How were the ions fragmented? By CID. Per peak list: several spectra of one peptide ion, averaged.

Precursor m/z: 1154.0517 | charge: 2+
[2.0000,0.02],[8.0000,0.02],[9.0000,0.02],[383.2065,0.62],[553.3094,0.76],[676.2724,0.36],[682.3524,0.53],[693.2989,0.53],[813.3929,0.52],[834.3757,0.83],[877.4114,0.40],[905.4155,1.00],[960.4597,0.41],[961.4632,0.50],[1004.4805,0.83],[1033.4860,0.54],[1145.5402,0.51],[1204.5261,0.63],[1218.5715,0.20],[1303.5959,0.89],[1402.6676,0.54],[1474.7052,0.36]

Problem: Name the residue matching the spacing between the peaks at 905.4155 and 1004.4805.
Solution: The gap is 99.0650, which matches valine (V), residue mass 99.0684.

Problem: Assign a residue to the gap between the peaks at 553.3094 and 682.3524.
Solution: The interval measures 129.0430 and matches glutamate (E), residue mass 129.0426.

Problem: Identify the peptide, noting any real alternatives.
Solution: LEGEEYLAVVDEFMEAVHAR (99%)

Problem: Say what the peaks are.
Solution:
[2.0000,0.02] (unassigned),[8.0000,0.02] (unassigned),[9.0000,0.02] (unassigned),[383.2065,0.62] (y3),[553.3094,0.76] (y5),[676.2724,0.36] (unassigned),[682.3524,0.53] (y6),[693.2989,0.53] (unassigned),[813.3929,0.52] (y7),[834.3757,0.83] (b7),[877.4114,0.40] (a8),[905.4155,1.00] (b8),[960.4597,0.41] (y8),[961.4632,0.50] (unassigned),[1004.4805,0.83] (b9),[1033.4860,0.54] (unassigned),[1145.5402,0.51] (unassigned),[1204.5261,0.63] (y10),[1218.5715,0.20] (b11),[1303.5959,0.89] (y11),[1402.6676,0.54] (y12),[1474.7052,0.36] (unassigned)